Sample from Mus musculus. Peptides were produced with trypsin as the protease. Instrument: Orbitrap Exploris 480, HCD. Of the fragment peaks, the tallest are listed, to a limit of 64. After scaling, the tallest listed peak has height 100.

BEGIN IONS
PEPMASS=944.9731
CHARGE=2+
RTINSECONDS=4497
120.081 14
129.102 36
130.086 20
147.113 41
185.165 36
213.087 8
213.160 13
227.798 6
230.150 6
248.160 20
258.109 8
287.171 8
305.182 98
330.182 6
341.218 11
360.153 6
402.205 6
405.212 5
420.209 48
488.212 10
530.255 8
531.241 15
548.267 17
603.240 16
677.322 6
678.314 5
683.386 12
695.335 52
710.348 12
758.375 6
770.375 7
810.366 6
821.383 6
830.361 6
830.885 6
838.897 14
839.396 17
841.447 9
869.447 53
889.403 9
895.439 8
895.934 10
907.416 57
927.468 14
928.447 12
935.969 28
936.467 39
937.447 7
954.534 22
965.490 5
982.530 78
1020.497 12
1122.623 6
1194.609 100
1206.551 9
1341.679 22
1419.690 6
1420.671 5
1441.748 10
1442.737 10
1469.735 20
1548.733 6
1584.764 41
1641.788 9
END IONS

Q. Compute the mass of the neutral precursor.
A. M = (m/z − 1.00728) × 2 = 1887.932 Da.

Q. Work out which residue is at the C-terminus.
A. Lysine, symbol K.

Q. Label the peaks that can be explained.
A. imm. F 120.081 | y1-H2O 129.102 | y1-NH3 130.086 | y1 147.113 | a2 185.165 | internal PD 213.087 | b2 213.160 | y2-H2O 230.150 | y2 248.160 | internal QE 258.109 | y3-H2O 287.171 | y3 305.182 | b3 341.218 | internal PDF 360.153 | y4 420.209 | internal PDFQ 488.212 | y5-H2O 530.255 | y5-NH3 531.241 | y5 548.267 | internal PDFQD 603.240 | y6-H2O 677.322 | y6-NH3 678.314 | b6 683.386 | y6 695.335 | y13 2+ 710.348 | y7 810.366 | y15 2+ 838.897 | y15 2+ M+1 839.396 | a8 841.447 | b8 869.447 | y8-H2O 889.403 | y16 2+ 895.439 | y16 2+ M+1 895.934 | y8 907.416 | precursor-H2O 2+ 935.969 | precursor-NH3 2+ 936.467 | a9 954.534 | b9 982.530 | y9 1020.497 | b11 1194.609 | b12 1341.679 | y13 1419.690 | a13 1441.748 | b13 1469.735 | y14 1548.733 | b14 1584.764 | b15 1641.788

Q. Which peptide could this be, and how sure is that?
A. VIQEGRGELPDFQDGTK 99%